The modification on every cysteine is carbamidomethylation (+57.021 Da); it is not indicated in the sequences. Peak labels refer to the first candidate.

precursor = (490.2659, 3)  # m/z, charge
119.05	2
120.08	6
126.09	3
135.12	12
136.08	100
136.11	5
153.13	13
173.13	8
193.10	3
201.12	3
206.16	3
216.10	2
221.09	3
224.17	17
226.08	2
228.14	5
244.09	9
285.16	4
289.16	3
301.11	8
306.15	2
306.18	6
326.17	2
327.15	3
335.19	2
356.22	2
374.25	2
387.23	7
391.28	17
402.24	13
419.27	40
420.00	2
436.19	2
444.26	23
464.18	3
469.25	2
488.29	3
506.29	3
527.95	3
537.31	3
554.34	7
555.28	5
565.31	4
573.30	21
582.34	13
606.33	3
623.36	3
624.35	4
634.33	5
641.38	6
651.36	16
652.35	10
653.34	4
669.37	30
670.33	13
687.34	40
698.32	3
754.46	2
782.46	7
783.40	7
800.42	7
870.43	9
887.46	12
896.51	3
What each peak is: y1-H2O = 135.12; immonium Y = 136.08; y1-NH3 = 136.11; y1 = 153.13; internal SL-CO = 173.13; internal GY-CO = 193.10; internal SL = 201.12; y2-H2O = 206.16; internal NE-CO = 216.10; internal GY = 221.09; y2 = 224.17; internal NE-H2O = 226.08; internal NI = 228.14; internal NE = 244.09; internal GNI = 285.16; b3-NH3 = 289.16; internal NEG = 301.11; b3 = 306.18; b6++ = 335.19; y3 = 387.23; a4 = 391.28; b4-NH3 = 402.24; b4 = 419.27; y4 = 444.26; internal NEGY = 464.18; a5 = 554.34; y5-H2O = 555.28; b5-NH3 = 565.31; y5 = 573.30; b5 = 582.34; a6 = 641.38; b6-H2O = 651.36; b6 = 669.37; y6 = 687.34; a7 = 754.46; b7 = 782.46; y7-NH3 = 783.40; y7 = 800.42; y8-NH3 = 870.43; y8 = 887.46; b8 = 896.51
Top candidate: K(+6.02)GNIYSLNEGYAK(+6.02) [very strong]
Mods: a heavy SILAC label on K1 and a heavy SILAC label on K13; Precursor error: -0.1 ppm; Bonds covered: 10 of 12

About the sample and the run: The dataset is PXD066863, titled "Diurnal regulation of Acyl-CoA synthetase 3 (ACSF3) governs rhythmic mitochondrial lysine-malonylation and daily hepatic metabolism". Sample: Mus musculus. Conditions of this sample: material: liver; genotype: Acsf3 knockdown (sh-Acsf3); time: 21 hour; extract: anti-malonyl-lysine antibody enrichment; spike-in: heavy SILAC liver reference mix. Digestion enzyme: trypsin. Recorded with HCD fragmentation (instrument: Orbitrap Exploris 480).